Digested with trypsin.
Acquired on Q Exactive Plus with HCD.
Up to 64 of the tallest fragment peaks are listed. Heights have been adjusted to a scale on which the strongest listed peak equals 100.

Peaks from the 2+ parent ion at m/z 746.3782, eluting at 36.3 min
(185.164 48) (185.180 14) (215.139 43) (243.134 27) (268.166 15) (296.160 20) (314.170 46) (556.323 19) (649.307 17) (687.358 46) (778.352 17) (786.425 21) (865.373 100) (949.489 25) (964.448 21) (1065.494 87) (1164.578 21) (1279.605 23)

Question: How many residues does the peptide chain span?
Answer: The peptide has 14 residues.

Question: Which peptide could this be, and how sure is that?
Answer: ELALTVSESNAAMR
Match confidence: very high, 99%

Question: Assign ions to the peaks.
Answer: 215.139 = a2 | 243.134 = b2 | 296.160 = b3-H2O | 314.170 = b3 | 649.307 = y6 | 778.352 = y7 | 865.373 = y8 | 964.448 = y9 | 1065.494 = y10